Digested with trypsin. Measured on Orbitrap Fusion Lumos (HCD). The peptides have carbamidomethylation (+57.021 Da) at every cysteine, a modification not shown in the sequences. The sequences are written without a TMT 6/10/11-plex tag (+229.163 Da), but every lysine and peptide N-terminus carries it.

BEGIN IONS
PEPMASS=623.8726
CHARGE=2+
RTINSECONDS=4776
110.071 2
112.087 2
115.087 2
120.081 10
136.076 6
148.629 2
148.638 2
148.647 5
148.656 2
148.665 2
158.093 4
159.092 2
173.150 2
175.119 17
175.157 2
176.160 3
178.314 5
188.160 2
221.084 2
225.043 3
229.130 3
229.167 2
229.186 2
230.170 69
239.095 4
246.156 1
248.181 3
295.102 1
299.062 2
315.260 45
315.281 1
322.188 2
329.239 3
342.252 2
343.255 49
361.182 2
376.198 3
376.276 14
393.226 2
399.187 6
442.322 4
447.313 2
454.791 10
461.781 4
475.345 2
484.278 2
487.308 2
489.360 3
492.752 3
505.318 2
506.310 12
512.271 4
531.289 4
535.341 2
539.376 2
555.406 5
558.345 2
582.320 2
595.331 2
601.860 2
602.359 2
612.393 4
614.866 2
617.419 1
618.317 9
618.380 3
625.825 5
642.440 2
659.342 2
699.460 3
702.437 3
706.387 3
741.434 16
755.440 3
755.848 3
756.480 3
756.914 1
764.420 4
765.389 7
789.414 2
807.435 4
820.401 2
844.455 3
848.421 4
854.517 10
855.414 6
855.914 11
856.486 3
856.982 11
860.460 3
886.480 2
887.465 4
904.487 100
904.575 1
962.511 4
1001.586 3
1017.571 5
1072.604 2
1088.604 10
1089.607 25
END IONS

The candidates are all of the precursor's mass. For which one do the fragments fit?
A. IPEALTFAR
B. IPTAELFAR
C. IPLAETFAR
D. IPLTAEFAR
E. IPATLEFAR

IPTAELFAR, choice B. Matched b and y ions: 9 for A, 12 for B, 9 for C, 9 for D and 10 for E.

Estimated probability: 99%
Fragment matches:
ion	m/z
Imm-R-17	112.087
Imm-F	120.081
y1-17	158.093
y1	175.119
y2-17	229.130
intact tag	230.170
y2	246.156
a1	315.260
b1	343.255
y3-17	376.198
y3	393.226
PTAE internal	399.187
y4	506.310
PTAEL internal	512.271
b4	612.393
precursor-18(2+)	614.866
PTAELF internal	659.342
y6	706.387
b5	741.434
y7	807.435
b6	854.517
y8-18	886.480
y8-17	887.465
y8	904.487
b7	1001.586